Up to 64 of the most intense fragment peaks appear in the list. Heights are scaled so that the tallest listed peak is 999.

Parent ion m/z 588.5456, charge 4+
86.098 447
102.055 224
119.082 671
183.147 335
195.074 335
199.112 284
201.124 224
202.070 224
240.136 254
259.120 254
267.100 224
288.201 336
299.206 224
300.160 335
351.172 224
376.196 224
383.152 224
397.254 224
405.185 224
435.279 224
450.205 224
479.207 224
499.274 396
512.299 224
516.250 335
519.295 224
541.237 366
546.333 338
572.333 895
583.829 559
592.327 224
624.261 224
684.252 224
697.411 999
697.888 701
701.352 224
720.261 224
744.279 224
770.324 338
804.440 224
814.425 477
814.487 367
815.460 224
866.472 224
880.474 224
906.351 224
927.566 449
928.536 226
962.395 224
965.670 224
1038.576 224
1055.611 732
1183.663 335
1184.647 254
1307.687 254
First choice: TQPAENESTPIQQLLEHFLR
Probability: 90%
Lower-ranked matches: none
Modified residues: none; Chemical formula: C103H163N29O34; Bond coverage: 7 of 19; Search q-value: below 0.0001; From protein: Bromodomain-containing protein 9 (BRD9, Q9H8M2); Protein positions: 131-150; Precursor neutral mass: 2350.153 Da
Matched peaks: 697.411: y11^2, 572.333: y4, 1055.611: y8, 583.829: y9-NH3^2, 86.098: imm L/I, 770.324: b7, 288.201: y2, 1183.663: y9, 102.055: imm E, 435.279: y3, 519.295: y8-H2O^2, 592.327: y9^2, 624.261: b6-NH3, 1038.576: y8-NH3

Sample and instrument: The sample under study is from Homo sapiens. Recorded for this sample: material: induced pluripotent stem cells; strain: 32R1-P32. Enzyme: trypsin. Measured on TripleTOF 5600.